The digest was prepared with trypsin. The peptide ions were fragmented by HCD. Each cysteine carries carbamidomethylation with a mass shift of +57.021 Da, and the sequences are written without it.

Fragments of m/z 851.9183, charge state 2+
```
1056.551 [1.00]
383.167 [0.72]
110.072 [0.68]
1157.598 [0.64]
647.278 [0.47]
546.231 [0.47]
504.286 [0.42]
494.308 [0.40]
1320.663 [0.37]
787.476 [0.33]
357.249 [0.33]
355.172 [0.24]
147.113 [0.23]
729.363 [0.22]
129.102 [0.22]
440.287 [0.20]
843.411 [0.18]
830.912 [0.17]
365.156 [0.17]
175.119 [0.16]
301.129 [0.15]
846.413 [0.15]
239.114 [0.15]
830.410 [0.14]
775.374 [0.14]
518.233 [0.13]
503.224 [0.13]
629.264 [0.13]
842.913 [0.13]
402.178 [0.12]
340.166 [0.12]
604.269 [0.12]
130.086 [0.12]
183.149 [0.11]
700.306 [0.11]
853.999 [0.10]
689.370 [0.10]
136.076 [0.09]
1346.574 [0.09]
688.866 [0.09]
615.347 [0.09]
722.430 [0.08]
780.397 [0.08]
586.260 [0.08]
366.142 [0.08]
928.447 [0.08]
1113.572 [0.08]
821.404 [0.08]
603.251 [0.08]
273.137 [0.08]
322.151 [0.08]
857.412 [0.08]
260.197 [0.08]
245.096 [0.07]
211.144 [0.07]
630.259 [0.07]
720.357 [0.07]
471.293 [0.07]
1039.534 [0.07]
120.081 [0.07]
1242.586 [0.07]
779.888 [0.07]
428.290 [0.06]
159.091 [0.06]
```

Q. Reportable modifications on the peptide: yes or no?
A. The answer is yes: carbamylation on the N-terminus.

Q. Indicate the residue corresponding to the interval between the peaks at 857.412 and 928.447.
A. Between the peaks lies a gap of 71.035, matching alanine (A), for which the residue mass is 71.037.

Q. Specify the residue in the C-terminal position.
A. Lysine, written K.

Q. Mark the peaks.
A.
m/z 147.113: y(1) +K
m/z 260.197: y(2) +L
m/z 357.249: y(3) +P
m/z 471.293: y(4) +N
m/z 615.347: y(6) +GS
m/z 775.374: y(7) +C
m/z 846.413: y(8) +A
m/z 1056.551: y(10) +PL
m/z 1157.598: y(11) +T
m/z 1320.663: y(12) +Y
m/z 729.363: y(13)^2 +H
m/z 779.888: y(14)^2 +T
m/z 383.167: b(3) +[Carbamyl]-TTH
m/z 546.231: b(4) +Y
m/z 647.278: b(5) +T
m/z 857.412: b(7) +PL
m/z 928.447: b(8) +A
m/z 1346.574: b(12)
m/z 129.102: y(1)-H2O
m/z 130.086: y(1)-NH3
m/z 720.357: y(13)-H2O^2
m/z 365.156: b(3)-H2O
m/z 629.264: b(5)-H2O
m/z 355.172: a(3)
m/z 518.233: a(4)
m/z 842.913: parent-H2O^2
m/z 183.149: int(PL-CO)
m/z 211.144: int(PL)
m/z 239.114: int(TH)
m/z 273.137: int(HY-CO)
m/z 301.129: int(HY)
m/z 402.178: int(THY)
m/z 503.224: int(THYT)
m/z 110.072: immonium H
m/z 136.076: immonium Y
m/z 843.411: parent-H2O^2 iso1

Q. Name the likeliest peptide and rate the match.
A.
* [Carbamyl]-TTHYTPLACGSNPLK: 0.99

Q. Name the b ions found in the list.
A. b3, b4, b5, b7, b8 and b12.

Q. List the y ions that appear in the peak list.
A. y1, y2, y3, y4, y6, y7, y8, y10, y11, y12, y13 and y14.

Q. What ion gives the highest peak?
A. m/z 1056.551 is identified as y(10), representing the last 10 residues (PLACGSNPLK), charge 1+.